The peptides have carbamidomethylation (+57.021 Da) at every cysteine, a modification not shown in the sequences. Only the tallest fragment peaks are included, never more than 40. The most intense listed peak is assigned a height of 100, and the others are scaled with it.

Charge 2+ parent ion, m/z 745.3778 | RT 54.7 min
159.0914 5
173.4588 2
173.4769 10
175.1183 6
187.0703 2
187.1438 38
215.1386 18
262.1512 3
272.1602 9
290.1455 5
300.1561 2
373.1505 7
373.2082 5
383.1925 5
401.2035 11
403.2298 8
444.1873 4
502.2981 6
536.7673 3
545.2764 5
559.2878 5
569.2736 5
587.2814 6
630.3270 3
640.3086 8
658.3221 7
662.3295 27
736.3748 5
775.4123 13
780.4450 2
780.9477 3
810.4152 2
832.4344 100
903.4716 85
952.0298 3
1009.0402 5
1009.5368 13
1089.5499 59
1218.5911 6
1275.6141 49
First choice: TLGEWAGLCVLDR
Conf.: 0.99
PTMs: only the fixed ones | Elemental formula: C65H104N18O20S | Monoisotopic mass: 1488.7395 Da | Precursor mass error: +1.0 ppm | Matched intensity: 93% | Cleavages seen: 11 of 12 | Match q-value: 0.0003 | Organism: Schizosaccharomyces japonicus | Neutral mass: 1488.741 Da | Residues the ladder does not order: T1-L2
Peak annotations: [(832.4344, "y7"), (903.4716, "y8"), (1089.5499, "y9"), (1275.6141, "y11"), (187.1438, "a2"), (662.3295, "y5"), (215.1386, "b2"), (775.4123, "y6"), (401.2035, "b4"), (272.1602, "b3"), (640.3086, "b6-H2O"), (403.2298, "y3"), (658.3221, "b6"), (373.1505, "int. GEW"), (1218.5911, "y10"), (587.2814, "b5"), (502.2981, "y4"), (175.1183, "y1"), (290.1455, "y2"), (545.2764, "y9^2"), (569.2736, "b5-H2O"), (559.2878, "a5"), (736.3748, "prec-H2O^2"), (373.2082, "a4"), (159.0914, "W immonium"), (383.1925, "b4-H2O"), (444.1873, "int. GEWA"), (536.7673, "y9-NH3^2"), (630.3270, "a6"), (810.4152, "b8-H2O"), (300.1561, "int. LGE"), (187.0703, "int. GE")]

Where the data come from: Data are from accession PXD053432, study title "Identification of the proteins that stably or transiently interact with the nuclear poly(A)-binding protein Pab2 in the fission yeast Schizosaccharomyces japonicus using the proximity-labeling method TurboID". The material is from Schizosaccharomyces japonicus. Recorded for this sample: material: vegetative cells; genotype: Pab2-TurboID fusion; treatment: bait: Pab2-TurboID proximity labeling; extract: streptavidin enrichment of biotinylated proteins. Proteins were subjected to digestion with trypsin. Acquisition details: instrument Orbitrap Fusion, fragmentation HCD.